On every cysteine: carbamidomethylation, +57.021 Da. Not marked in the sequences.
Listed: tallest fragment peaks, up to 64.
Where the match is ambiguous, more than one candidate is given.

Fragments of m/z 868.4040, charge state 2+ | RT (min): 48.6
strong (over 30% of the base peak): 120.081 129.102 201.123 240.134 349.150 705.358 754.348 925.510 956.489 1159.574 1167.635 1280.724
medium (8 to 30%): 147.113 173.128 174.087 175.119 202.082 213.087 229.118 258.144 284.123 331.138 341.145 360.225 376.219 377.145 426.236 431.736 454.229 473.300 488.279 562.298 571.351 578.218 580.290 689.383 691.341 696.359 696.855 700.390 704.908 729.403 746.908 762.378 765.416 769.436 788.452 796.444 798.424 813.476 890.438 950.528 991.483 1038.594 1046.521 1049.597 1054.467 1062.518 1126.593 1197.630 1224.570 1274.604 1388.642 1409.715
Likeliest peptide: VEPDAGLSAS[Phospho]QQNLAR
How sure: highly likely, 85%
Lower-ranked matches: anything else [less likely, 15%]
Mods: phosphorylation on S10 | Mass error: -0.2 ppm | Explained intensity: 32% | Order not shown by the fragments: V1-E2, P3-A5, G6-L7, S8-S10, Q11-A15
Assignments:
175.119 → y1
729.403 → y6
1054.467 → y9
1224.570 → y11
754.348 → y14++
229.118 → b2
798.424 → y7-H3PO4
956.489 → y9-H3PO4
1126.593 → y11-H3PO4
1197.630 → y12-H3PO4
1409.715 → y14-H3PO4
705.358 → y14-H3PO4++
201.123 → a2
240.134 → internal GLS-H2O
258.144 → internal GLS
284.123 → internal PDA
341.145 → internal PDAG
454.229 → internal PDAGL

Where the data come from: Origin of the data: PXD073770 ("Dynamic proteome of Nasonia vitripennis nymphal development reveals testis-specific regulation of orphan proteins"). Sample: Nasonia vitripennis. The proteins had been digested by trypsin. The measurements were made on Q Exactive HF.